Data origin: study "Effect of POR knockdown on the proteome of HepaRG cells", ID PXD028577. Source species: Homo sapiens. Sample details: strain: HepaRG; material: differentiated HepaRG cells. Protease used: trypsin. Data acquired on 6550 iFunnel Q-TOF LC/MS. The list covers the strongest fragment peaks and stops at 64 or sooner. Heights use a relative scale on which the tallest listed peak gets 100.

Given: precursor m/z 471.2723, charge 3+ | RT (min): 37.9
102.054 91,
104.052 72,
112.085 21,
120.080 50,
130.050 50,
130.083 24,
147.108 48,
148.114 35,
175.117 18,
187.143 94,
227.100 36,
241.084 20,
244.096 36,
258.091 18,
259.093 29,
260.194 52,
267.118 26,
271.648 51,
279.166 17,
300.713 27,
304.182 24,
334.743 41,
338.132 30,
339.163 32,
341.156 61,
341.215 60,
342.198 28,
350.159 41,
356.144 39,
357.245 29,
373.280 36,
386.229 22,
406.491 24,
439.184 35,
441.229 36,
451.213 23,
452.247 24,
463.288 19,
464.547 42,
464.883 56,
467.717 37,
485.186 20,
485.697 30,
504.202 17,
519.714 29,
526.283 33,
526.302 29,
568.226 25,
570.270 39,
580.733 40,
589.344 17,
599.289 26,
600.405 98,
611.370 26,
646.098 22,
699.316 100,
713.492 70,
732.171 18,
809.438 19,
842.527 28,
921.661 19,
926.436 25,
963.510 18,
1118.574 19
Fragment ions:
260.19  y2
373.28  y3
187.14  y3 2+
600.41  y5
300.71  y5 2+
713.49  y6
357.25  y6 2+
842.53  y7
441.23  b4
570.27  b5
699.32  b6
926.44  b8
130.08  y1-NH3
526.30  y9-NH3 2+
338.13  internal-EPE-H2O
341.22  internal-LNL
356.14  internal-EPE
485.19  internal-EPEE
102.05  E immonium
Rank 1: TLEPEELNLILK
Probability correct: 99%
Calculated mass: 1410.7970 Da
Error: -1.4 ppm
Share of listed intensity explained: 40%
Cleavages seen: 7 of 11
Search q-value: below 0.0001
Protein: Sulfotransferase 2A1 (SULT2A1, Q06520)
Residues: 205-216
Precursor neutral mass: 1410.795 Da
Residues whose order the peaks leave open: T1-P4, L11-K12